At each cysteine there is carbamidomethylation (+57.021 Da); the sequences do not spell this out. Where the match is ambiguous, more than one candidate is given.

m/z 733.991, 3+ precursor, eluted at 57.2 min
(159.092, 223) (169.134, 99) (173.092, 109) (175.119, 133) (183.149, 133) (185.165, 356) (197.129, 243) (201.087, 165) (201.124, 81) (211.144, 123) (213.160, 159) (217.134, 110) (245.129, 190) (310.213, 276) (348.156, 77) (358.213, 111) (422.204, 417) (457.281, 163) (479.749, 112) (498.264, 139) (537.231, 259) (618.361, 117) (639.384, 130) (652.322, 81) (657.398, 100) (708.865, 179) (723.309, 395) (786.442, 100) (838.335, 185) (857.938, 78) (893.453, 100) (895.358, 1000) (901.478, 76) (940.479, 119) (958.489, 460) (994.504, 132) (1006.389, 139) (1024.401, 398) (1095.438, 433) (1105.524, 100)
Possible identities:
1) FPIVSIEDGM[+15.9949]AEGDWDGW[+31.9898]K (confidence 90%)
Modified residues: oxidation on M10 and dioxidation on W18
Chemical formula: C98H138N22O34S
Source protein: Enolase (eno, Q0KCE2)
Location: 281-299
Species: Cupriavidus necator
Neutral mass: 2198.951 Da
Order not fixed by the main ion series: F1-P2, S5-I6, D8-G9, G17-K19
Assignments:
m/z 422.204: y3
m/z 537.231: y4
m/z 723.309: y5
m/z 838.335: y6
m/z 895.358: y7
m/z 1024.401: y8
m/z 1095.438: y9
m/z 245.129: b2
m/z 358.213: b3
m/z 457.281: b4
m/z 657.398: b6
m/z 786.442: b7
m/z 958.489: b9
m/z 1105.524: b10
m/z 348.156: y2-NH3
m/z 1006.389: y8-H2O
m/z 639.384: b6-H2O
m/z 940.479: b9-H2O
m/z 217.134: a2
m/z 173.092: int(AE-CO)
m/z 183.149: int(PI-CO)
m/z 185.165: int(IV-CO)
m/z 201.087: int(AE)
m/z 201.124: int(SI)
m/z 211.144: int(PI)
m/z 213.160: int(IV)
m/z 310.213: int(PIV)
m/z 159.092: W immonium

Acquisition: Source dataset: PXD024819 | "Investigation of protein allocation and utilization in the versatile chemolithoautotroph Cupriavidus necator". The sample comes from Cupriavidus necator H16. Recorded for this sample: strain: H16 (DSM 428); genome: GCA_000009285.2; material: whole cells; setting: chemostat steady state; medium: minimal medium, ammonium limitation (fructose carbon source); dilution rate: 0.25 per hour. The protease here was trypsin. Spectra were recorded on Q Exactive HF using HCD fragmentation.